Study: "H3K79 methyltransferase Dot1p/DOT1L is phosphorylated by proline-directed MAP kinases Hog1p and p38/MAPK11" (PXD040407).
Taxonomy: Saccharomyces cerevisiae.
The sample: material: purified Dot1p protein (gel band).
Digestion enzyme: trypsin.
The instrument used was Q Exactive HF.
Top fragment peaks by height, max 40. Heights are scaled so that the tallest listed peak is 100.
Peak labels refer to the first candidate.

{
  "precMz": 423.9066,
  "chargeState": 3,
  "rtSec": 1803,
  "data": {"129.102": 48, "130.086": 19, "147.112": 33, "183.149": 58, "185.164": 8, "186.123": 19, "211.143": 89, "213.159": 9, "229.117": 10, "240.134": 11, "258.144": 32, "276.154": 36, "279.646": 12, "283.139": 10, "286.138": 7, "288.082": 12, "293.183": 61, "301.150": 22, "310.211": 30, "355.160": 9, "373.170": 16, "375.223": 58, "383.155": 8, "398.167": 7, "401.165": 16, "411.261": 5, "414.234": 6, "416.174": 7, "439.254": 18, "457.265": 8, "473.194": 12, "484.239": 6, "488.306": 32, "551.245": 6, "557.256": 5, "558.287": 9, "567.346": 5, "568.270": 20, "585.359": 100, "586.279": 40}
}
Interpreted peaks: 147.112 (y1) | 276.154 (y2) | 375.223 (y3) | 488.306 (y4) | 585.359 (y5) | 293.183 (y5++) | 186.123 (b2) | 301.150 (b3) | 416.174 (b4) | 473.194 (b5) | 586.279 (b6) | 129.102 (y1-H2O) | 130.086 (y1-NH3) | 258.144 (y2-H2O) | 567.346 (y5-H2O) | 283.139 (b3-H2O) | 398.167 (b4-H2O) | 568.270 (b6-H2O) | 558.287 (a6) | 183.149 (internal PL-CO) | 185.164 (internal LV-CO) | 211.143 (internal PL) | 213.159 (internal LV) | 229.117 (internal VE) | 286.138 (internal N[Deamidated]GL) | 288.082 (internal DN[Deamidated]G) | 310.211 (internal LVP) | 401.165 (internal DN[Deamidated]GL) | 439.254 (internal PLVE)
Likeliest peptide: GKDN[Deamidated]GLVPLVEK
Posterior probability: 98%
Elemental formula: C56H96N14O19; Monoisotopic mass: 1268.6976 Da; Precursor mass error: +0.3 ppm; Intensity explained: 90%; Cleavages seen: 10 of 11; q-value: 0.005; Precursor neutral mass: 1268.698 Da; Order not fixed by the main ion series: G1-K2